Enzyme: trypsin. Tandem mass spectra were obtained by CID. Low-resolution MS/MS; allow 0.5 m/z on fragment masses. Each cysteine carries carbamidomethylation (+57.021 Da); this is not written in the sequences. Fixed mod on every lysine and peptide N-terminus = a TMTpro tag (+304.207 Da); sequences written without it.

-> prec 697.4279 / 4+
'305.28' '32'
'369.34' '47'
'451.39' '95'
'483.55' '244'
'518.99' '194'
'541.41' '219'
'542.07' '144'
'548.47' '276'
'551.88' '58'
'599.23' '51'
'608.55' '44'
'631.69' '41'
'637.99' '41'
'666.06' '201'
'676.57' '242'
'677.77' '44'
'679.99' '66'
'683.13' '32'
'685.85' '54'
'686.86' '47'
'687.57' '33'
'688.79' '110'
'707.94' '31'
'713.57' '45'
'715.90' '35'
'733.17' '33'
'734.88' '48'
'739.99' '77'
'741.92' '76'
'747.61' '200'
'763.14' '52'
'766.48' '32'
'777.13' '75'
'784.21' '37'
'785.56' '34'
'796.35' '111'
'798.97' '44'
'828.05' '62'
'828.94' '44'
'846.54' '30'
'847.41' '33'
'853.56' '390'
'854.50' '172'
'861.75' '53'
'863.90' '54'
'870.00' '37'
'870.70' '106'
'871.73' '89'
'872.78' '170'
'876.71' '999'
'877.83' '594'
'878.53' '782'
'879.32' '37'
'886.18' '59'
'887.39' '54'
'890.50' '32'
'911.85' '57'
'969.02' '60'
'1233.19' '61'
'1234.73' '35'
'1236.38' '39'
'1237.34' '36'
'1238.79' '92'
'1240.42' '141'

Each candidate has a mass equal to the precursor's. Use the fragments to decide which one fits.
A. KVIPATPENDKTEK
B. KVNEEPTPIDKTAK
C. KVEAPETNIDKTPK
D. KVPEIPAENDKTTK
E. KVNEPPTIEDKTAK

Option C. Count the b and y ions that match: 3 for A, 4 for B, 15 for C, 3 for D and 4 for E.

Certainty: 0.99
Peak annotations: 451.39 = y1, 548.47 = y2, 541.41 = y4²⁺, 763.14 = y8²⁺, 483.55 = b3²⁺, 518.99 = b4²⁺, 796.35 = b9²⁺, 853.56 = b10²⁺